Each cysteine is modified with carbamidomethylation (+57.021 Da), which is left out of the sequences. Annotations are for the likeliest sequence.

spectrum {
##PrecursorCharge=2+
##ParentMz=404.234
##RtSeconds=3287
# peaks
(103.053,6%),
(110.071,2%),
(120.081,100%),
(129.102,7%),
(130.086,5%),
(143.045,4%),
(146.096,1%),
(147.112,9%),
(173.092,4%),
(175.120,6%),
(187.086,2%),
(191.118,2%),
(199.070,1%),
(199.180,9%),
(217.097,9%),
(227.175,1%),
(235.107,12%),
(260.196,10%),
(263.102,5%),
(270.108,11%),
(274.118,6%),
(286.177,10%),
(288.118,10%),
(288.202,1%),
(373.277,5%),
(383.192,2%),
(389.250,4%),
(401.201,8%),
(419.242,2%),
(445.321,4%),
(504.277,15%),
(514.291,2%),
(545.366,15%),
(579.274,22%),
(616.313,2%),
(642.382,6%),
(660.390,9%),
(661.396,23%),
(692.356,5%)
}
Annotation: {"y(1) +K": 147.112, "y(2) +L": 260.196, "y(3) +L": 373.277, "y(5) +TA": 545.366, "y(6) +D": 660.390, "b(2) +FD": 263.102, "y(1)-18": 129.102, "y(1)-17": 130.086, "y(6)-18": 642.382, "a(2)": 235.107, "internal-TA": 173.092, "internal-LL-28": 199.180, "internal-LL": 227.175, "internal-DTA-18": 270.108, "internal-TAL": 286.177, "internal-DTA": 288.118, "internal-DTAL": 401.201, "imm(F)": 120.081}
Likeliest peptide: FDTALLK
Confidence: 98%
Close rivals: none close
Modifications: none | Intensity explained: 66% | Bonds covered: 5 of 6 | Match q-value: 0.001 | Order not shown by the fragments: T3-A4

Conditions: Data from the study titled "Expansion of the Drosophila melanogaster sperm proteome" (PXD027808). The sample derives from Drosophila melanogaster. Conditions of this sample: strain: w1118; material: sperm from seminal vesicles; time: 7 days old; medium: cornmeal medium. The proteins had been digested by trypsin. Spectrometer: Q Exactive.